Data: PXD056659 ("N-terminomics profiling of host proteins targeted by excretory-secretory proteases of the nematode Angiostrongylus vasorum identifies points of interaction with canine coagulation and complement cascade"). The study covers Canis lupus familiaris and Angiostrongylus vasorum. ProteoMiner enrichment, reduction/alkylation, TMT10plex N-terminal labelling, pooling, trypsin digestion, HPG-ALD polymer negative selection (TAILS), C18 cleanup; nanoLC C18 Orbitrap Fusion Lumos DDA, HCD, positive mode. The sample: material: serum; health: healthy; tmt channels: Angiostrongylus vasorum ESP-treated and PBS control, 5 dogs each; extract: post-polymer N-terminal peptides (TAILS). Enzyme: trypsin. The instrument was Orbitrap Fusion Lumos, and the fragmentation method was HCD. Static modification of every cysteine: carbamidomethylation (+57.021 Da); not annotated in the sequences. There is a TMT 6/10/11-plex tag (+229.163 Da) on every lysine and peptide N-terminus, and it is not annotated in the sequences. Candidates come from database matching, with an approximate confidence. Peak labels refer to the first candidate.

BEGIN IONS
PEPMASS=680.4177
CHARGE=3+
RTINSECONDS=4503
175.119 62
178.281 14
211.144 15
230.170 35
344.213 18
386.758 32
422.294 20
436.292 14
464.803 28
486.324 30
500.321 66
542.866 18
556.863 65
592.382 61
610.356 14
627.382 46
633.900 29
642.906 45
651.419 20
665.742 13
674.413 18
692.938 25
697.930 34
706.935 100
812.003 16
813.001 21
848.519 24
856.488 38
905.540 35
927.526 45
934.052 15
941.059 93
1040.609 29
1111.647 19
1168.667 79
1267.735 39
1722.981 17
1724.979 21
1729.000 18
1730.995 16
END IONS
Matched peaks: 175.12 y(1) +R | 627.38 y(5) | 856.49 y(7) +TQ | 927.53 y(8) +A | 1040.61 y(9) +L | 1111.65 y(10) +A | 1168.67 y(11) +G | 1267.74 y(12) +V | 813.00 y(13) 2+ +K | 848.52 y(14) 2+ +A | 344.21 b(1) +N | 386.76 b(3) 2+ +AK | 436.29 b(4) 2+ +V | 464.80 b(5) 2+ +G | 500.32 b(6) 2+ +A | 556.86 b(7) 2+ +L | 592.38 b(8) 2+ +A | 642.91 b(9) 2+ +T | 706.94 b(10) 2+ +Q | 812.00 b(12) 2+ +PL | 610.36 y(5)-NH3 | 633.90 b(9)-H2O 2+ | 697.93 b(10)-H2O 2+ | 674.41 precursor-H2O 3+ | 211.14 internal PL | 230.17 cleaved tag
Best candidate: NAKVGALATQPLLER
Conf.: very strong
Not ruled out: none
Molecular formula: C85[13C]8H161N23[15N]2O25
Theoretical neutral mass: 2038.2305 Da
Matched intensity: 74%
Backbone bonds with an ion: 12 of 14
Order not fixed by the main ion series: P11-L12, L13-E14